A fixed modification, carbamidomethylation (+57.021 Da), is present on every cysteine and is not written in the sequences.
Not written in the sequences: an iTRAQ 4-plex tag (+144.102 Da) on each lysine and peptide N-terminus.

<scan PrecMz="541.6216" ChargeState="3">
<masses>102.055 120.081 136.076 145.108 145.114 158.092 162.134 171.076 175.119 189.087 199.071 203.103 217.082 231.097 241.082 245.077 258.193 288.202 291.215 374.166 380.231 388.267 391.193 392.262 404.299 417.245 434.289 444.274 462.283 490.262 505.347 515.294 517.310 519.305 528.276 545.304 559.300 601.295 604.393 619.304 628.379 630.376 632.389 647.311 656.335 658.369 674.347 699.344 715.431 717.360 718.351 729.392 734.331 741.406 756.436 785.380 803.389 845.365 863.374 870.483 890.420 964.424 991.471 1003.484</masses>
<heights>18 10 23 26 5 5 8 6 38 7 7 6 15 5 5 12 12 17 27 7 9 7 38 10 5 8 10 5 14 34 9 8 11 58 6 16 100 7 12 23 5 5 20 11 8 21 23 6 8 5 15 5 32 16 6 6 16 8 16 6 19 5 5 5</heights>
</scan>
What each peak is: 102.055 is E immonium | 120.081 is F immonium | 145.108 is tag ion | 158.092 is y1-NH3 | 175.119 is y1 | 288.202 is y2 | 417.245 is y3 | 434.289 is a3 | 444.274 is b3-H2O | 462.283 is b3 | 519.305 is b4 | 528.276 is y4-NH3 | 545.304 is y4 | 604.393 is a5 | 632.389 is b5 | 656.335 is y5-H2O | 674.347 is y5 | 715.431 is b6-H2O | 785.380 is y6-H2O | 803.389 is y6 | 890.420 is y7 | 991.471 is y8
Suggested sequence: FGLGLTSEEQEIR - confident, 99%
Monoisotopic mass: 1621.8433 Da
Intensity explained: 38%
Bonds covered: 10 of 12
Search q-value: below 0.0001
Protein match: Probable cation-transporting ATPase 13A4 (Atp13a4, Q5XF90)
Residues: 167-179
Taxon: Mus musculus

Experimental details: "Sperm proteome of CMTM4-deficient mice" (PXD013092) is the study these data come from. The sample under study is from Mus musculus. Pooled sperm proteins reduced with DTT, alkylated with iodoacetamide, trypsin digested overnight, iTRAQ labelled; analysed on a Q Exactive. The sample: material: sperm; itraq mix: Cmtm4 knockout and wild type. The digestion used trypsin. Instrument for these spectra: Q Exactive.